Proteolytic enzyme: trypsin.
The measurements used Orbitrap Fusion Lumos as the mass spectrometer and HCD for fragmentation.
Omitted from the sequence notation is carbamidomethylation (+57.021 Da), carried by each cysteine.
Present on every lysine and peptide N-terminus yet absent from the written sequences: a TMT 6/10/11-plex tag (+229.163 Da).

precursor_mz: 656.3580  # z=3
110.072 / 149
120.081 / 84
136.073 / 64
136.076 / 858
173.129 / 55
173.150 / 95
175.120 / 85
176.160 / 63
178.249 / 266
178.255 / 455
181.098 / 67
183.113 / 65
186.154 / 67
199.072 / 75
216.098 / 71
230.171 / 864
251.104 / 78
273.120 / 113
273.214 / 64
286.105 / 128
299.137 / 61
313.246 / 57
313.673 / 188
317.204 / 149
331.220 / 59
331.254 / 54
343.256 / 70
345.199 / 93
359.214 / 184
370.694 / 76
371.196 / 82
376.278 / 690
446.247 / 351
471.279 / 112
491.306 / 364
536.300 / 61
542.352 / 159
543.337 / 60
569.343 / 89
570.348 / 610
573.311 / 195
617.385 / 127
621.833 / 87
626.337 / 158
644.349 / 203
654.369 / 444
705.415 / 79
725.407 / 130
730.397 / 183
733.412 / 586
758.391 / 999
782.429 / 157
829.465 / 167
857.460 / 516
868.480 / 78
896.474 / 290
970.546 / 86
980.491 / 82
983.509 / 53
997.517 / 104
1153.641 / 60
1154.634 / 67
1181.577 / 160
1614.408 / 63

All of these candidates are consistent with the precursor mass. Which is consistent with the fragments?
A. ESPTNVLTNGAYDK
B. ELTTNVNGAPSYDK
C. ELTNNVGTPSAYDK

Answer: A
Ion matches (b and y): 13 for A, 5 for B and 5 for C.

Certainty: very strong, 99%
Explained peaks:
  758.391 b5
  230.171 cleaved tag
  136.076 immonium Y
  376.278 y1
  857.460 b6
  654.369 y3
  491.306 y2
  446.247 b2
  896.474 y6
  644.349 b4
  359.214 b1
  730.397 a5
  829.465 a6
  626.337 b4-18
  782.429 y5
  725.407 y4
  273.120 internal TNG
  997.517 y7
  970.546 b7
  980.491 y7-17
  216.098 internal TN
  331.220 a1